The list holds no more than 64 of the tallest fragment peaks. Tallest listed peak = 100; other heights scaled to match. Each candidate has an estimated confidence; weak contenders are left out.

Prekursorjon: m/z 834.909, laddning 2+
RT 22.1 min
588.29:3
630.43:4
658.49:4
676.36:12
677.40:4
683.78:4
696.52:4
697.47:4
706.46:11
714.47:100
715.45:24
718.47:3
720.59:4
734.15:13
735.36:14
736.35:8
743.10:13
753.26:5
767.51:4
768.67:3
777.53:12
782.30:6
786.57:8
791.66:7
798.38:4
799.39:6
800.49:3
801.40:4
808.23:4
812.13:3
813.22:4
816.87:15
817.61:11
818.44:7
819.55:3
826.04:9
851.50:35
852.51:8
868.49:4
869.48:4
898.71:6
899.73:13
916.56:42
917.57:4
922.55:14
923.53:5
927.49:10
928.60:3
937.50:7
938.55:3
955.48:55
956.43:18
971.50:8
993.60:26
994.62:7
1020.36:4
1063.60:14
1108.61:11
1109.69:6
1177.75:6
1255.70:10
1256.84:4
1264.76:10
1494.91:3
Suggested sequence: PSTQFDAAHPTNVQR
Probability: 0.99
Theoretical neutral mass: 1667.8016 Da
Backbone bonds with an ion: 8 of 14
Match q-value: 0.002
Protein: Catenin beta-1 (CTNNB1, P35222)
Position in protein: 110-124
Residues the ladder does not order: T3-Q4, P10-R15
Labelled peaks: 714.47 (y6) | 955.48 (b9) | 851.50 (y7) | 993.60 (y9) | 715.45 (y6 isotope) | 956.43 (b9 isotope) | 922.55 (y8) | 734.15 (y13-H2O 2+) | 743.10 (y13 2+) | 676.36 (b6) | 777.53 (y14-H2O 2+) | 1108.61 (y10) | 927.49 (a9) | 1255.70 (y11) | 826.04 (precursor-H2O 2+) | 786.57 (y14 2+) | 852.51 (y7 isotope) | 818.44 (b8) | 994.62 (y9 isotope) | 937.50 (b9-H2O) | 1109.69 (y10 isotope) | 923.53 (y8 isotope) | 697.47 (y6-NH3) | 1256.84 (y11 isotope) | 696.52 (y6-H2O) | 801.40 (b8-NH3) | 677.40 (b6 isotope) | 658.49 (b6-H2O) | 819.55 (b8 isotope)

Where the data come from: Sampled organism(s): Homo sapiens. Protein cleavage by trypsin. Run on LTQ Orbitrap Velos, fragmented with CID. Fragment masses are of low resolution, good to about 0.5 m/z.